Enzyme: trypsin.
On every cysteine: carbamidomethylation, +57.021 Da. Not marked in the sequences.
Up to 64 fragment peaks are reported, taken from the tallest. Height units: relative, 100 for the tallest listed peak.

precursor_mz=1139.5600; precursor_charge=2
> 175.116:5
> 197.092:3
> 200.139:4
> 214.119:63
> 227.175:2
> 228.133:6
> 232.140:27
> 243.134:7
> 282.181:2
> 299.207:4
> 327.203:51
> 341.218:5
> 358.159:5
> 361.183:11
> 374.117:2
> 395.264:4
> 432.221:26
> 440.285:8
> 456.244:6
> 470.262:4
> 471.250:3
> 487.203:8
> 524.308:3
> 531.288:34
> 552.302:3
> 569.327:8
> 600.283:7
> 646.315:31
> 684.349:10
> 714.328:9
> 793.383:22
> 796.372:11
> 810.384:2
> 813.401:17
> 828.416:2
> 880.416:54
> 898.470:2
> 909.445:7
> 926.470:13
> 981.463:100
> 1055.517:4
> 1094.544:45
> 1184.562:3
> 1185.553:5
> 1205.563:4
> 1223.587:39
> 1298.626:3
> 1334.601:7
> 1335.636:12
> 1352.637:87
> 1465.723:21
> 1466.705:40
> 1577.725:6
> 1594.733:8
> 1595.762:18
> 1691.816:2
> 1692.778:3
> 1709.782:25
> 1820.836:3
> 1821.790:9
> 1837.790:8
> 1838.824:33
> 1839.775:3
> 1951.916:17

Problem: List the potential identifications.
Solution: VNILEDEIEEITSFDVAEGR
Posterior probability: 99%

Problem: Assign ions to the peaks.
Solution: 175.116: y1, 232.140: y2, 361.183: y3, 432.221: y4, 531.288: y5, 646.315: y6, 793.383: y7, 880.416: y8, 981.463: y9, 1094.544: y10, 1223.587: y11, 1352.637: y12, 1465.723: y13, 1709.782: y15, 1838.824: y16, 1951.916: y17, 214.119: b2, 327.203: b3, 440.285: b4, 569.327: b5, 684.349: b6, 813.401: b7, 926.470: b8, 1055.517: b9, 1184.562: b10, 1205.563: y11-H2O, 1334.601: y12-H2O, 1577.725: y14-NH3, 1692.778: y15-NH3, 1820.836: y16-H2O, 1821.790: y16-NH3, 197.092: b2-NH3, 552.302: b5-NH3, 796.372: b7-NH3, 909.445: b8-NH3, 299.207: a3, 200.139: int. NI-CO, 227.175: int. IL, 228.133: int. NI, 243.134: int. LE, 341.218: int. NIL, 358.159: int. LED, 374.117: int. EDE, 470.262: int. NILE, 487.203: int. LEDE

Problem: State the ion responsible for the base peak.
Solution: m/z 981.463 is due to y9, that is, the last 9 residues (TSFDVAEGR), charge 1+.

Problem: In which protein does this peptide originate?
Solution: Alpha-mannosidase (SMACR_00353, A0A8S8ZHH8), residues 1052 to 1071.